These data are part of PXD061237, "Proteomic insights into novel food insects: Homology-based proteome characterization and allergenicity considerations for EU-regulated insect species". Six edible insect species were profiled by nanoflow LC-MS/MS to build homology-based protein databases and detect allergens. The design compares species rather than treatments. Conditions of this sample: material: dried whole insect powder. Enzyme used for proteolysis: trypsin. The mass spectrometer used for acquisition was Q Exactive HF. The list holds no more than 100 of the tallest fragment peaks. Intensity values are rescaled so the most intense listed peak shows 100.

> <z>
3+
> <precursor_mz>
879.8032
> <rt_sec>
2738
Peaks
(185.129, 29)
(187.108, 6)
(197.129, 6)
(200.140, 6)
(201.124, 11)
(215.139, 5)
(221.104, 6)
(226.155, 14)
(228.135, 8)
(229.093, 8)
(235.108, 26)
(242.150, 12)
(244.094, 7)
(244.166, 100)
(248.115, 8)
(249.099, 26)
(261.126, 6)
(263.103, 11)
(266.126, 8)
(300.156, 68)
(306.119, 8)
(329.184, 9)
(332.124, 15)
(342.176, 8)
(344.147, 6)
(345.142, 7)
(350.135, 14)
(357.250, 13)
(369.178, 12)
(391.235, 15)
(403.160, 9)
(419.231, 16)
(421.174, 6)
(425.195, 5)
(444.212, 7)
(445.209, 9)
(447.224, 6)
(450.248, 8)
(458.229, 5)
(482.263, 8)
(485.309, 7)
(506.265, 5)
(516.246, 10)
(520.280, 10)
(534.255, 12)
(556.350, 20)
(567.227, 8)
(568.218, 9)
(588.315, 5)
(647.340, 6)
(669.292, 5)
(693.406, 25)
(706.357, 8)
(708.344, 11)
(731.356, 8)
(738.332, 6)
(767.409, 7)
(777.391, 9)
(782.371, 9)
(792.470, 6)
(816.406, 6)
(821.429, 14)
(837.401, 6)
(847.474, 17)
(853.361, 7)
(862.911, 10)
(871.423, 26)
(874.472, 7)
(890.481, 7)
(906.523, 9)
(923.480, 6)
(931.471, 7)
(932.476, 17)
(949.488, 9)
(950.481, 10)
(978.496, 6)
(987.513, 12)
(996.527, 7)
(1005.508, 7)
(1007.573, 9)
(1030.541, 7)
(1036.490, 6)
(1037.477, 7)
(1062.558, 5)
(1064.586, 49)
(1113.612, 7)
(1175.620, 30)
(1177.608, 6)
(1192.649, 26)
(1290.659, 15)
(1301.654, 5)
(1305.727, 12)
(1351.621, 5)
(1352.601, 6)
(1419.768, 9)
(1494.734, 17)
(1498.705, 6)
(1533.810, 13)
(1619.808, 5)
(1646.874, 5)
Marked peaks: {"244.166": "y2", "357.250": "y3", "485.309": "y4", "556.350": "y5", "693.406": "y6", "792.470": "y7", "906.523": "y8", "1007.573": "y9", "1064.586": "y10", "1192.649": "y11", "1305.727": "y12", "1419.768": "y13", "1533.810": "y14", "767.409": "y14++", "874.472": "y16++", "185.129": "b2", "300.156": "b3", "447.224": "b4", "534.255": "b5", "647.340": "b6", "226.155": "y2-H2O", "1175.620": "y11-NH3", "588.315": "y11-NH3++", "923.480": "y17-NH3++", "987.513": "y18-NH3++", "516.246": "b5-H2O", "419.231": "a4", "506.265": "a5", "197.129": "int(TL-H2O)", "200.140": "int(LN-CO)", "201.124": "int(SL)", "215.139": "int(TL)", "228.135": "int(LN)", "229.093": "int(NN)", "235.108": "int(FS)", "242.150": "int(LQ)", "244.094": "int(QD)", "263.103": "int(DF)", "329.184": "int(SLQ)", "332.124": "int(DFS-H2O)", "342.176": "int(LNN)", "345.142": "int(QDT)", "350.135": "int(DFS)", "421.174": "int(ADFS)", "444.212": "int(SLQD)", "450.248": "int(HAQL)", "458.229": "int(LQDT)"}
Possible sequences: {"LADFSLQDTLNNLQGTNVHAQLPK": 0.99}
Mods: none | Calculated monoisotopic mass: 2636.3558 Da | Error: +12.1 ppm | Matched intensity: 60% | Bonds covered: 19 of 23 | Measured neutral mass: 2636.388 Da | Order not shown by the fragments: L1-A2, Q7-D8, T9-L10, P23-K24